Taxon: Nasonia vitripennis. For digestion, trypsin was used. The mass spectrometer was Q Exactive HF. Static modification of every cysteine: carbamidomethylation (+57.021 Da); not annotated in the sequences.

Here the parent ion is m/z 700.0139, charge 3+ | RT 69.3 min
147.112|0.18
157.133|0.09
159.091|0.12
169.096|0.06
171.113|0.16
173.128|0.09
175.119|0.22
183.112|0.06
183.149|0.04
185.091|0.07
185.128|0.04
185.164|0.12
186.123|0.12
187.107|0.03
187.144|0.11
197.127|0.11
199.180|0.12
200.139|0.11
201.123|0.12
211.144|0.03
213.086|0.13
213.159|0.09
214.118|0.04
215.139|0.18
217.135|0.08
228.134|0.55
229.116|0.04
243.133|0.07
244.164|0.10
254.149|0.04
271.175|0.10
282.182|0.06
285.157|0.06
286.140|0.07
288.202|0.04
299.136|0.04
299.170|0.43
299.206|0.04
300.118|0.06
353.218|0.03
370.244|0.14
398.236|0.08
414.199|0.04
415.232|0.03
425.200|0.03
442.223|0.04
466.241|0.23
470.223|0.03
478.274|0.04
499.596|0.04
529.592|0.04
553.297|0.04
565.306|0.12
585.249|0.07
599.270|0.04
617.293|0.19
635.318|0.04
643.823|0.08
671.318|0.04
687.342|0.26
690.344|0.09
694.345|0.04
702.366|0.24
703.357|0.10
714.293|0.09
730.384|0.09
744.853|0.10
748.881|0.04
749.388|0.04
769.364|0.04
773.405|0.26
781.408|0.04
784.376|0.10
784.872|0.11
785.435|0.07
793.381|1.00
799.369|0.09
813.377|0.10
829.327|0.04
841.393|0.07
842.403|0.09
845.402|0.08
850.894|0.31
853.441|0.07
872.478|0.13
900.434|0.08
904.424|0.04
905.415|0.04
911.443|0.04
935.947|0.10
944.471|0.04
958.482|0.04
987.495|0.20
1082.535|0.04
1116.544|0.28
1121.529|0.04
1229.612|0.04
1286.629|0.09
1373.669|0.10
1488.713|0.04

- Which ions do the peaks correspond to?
  157.133 internal IA-CO
171.113 internal GI
175.119 y1+
185.091 internal DP-CO
185.128 internal IA
200.139 a3+
213.086 internal DP
215.139 internal LE-CO
228.134 b3+
243.133 internal LE
271.175 a4+
286.140 internal AVD
299.170 b4+
300.118 internal PDS
370.244 a5+
398.236 b5+
466.241 y3+
470.223 internal PDSGL
565.306 y4+
635.318 y11-NH3++
643.823 y11++
687.342 y12++
694.345 parent-NH3+++
702.366 y5+
744.853 y13++
773.405 y6+
784.376 y14-H2O++
784.872 y14-NH3++
793.381 y14++
850.894 y15++
872.478 y7+
900.434 y16++
935.947 y17++
987.495 y8+
1116.544 y9+
1229.612 y10+
1286.629 y11+
1373.669 y12+
1488.713 y13+

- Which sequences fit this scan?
  GGIAVDPDSGLEDVAHVYQR [firm, 99%]

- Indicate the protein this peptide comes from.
  Poly [ADP-ribose] polymerase (A0A7M7GCP0), residues 510 to 529.

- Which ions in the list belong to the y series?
  y1, y3, y4, y5, y6, y7, y8, y9, y10, y11, y12, y13, y14, y15, y16 and y17.

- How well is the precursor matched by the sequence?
  Error in ppm: +3.4 (calculated m/z 700.0115).

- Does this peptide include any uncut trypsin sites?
  No missed cleavages.